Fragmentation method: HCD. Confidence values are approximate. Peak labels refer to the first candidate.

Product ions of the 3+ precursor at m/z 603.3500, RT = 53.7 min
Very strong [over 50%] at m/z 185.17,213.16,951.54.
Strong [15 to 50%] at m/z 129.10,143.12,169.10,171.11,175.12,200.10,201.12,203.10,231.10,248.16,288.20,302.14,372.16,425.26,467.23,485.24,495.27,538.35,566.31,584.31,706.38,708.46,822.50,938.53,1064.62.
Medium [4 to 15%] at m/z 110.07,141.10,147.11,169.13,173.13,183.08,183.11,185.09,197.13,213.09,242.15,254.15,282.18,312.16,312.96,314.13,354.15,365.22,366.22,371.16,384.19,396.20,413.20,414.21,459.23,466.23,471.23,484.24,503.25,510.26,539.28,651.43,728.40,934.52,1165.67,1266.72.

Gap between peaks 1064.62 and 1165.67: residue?
Subtraction gives 101.05, which matches the residue mass of threonine (T) (101.05).

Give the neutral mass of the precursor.
By the relation M = (m/z − 1.00728) × 3, M is 1807.028 Da.

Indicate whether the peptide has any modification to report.
None.

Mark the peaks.
y1 +R = 175.12; y2 +L = 288.20; y3 +H = 425.26; y4 +I = 538.35; y5 +L = 651.43; y6 +G = 708.46; y7 +N = 822.50; y8 +E = 951.54; y9 +L = 1064.62; y10 +T = 1165.67; y11 +T = 1266.72; b2 +VL = 213.16; y8-17 = 934.52; a2 = 185.17; Imm-H = 110.07

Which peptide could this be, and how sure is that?
1. VLVTETTLENGLIHLR (secure)

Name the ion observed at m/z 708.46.
For m/z 708.46, the assignment is y6: the last 6 residues (GLIHLR), charge 1+.